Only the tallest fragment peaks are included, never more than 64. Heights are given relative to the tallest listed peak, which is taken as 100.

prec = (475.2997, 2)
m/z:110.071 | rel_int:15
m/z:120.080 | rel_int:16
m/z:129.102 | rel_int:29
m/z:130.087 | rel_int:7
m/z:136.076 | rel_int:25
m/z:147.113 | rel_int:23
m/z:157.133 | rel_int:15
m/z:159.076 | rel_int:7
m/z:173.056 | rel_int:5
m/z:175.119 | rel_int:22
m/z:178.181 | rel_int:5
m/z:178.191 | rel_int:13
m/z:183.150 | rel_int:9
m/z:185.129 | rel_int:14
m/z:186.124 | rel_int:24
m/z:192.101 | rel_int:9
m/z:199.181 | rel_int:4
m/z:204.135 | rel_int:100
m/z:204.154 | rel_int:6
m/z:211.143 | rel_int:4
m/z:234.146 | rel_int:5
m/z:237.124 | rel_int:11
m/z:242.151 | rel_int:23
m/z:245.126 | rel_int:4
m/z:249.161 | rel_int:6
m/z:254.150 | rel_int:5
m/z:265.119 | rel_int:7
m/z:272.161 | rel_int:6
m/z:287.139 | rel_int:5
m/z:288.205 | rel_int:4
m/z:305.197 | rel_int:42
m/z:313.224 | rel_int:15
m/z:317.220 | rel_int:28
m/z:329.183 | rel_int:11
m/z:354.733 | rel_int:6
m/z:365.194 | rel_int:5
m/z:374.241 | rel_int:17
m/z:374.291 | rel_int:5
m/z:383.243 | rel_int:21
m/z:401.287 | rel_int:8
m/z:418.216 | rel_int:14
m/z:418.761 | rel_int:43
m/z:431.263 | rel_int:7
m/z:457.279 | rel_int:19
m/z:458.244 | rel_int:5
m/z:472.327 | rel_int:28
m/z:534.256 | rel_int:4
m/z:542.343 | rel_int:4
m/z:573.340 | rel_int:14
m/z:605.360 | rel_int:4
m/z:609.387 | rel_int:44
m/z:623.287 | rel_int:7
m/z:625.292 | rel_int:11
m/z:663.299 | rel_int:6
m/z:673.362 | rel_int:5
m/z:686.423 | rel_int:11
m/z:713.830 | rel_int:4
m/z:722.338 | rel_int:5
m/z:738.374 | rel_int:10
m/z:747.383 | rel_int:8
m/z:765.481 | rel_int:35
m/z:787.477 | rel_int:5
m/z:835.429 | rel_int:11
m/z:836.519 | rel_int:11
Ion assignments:
ion	m/z
y1+ +R	175.119
y2+ +L	288.205
y3+ +L	401.287
y4+ +A	472.327
y5+ +H	609.387
y5++	305.197
y6++ +V	354.733
y7+ +G	765.481
y7++	383.243
y8+ +A	836.519
y8++	418.761
b2+ +LA	185.129
b3+ +G	242.151
a2+	157.133
internal AGVH	365.194
H immonium	110.071
Best candidate: LAGVHALLR
Certainty: 99%
Chemical formula: C43H76N14O10 | Calculated mass: 948.5869 Da | Precursor mass error: -2.1 ppm | Intensity explained: 37% | Backbone bonds with an ion: 8 of 8 | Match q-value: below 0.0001 | Protein's organism: Homo sapiens

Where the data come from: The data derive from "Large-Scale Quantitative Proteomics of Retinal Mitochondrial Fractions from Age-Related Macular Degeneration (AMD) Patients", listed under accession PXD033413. Sample species: Homo sapiens. Recorded for this sample: material: retinal pigment epithelium, organelle-enriched fraction; clinical group: no AMD (Minnesota Grading System stage 1). Protease used: trypsin. Acquired on Orbitrap Fusion Lumos.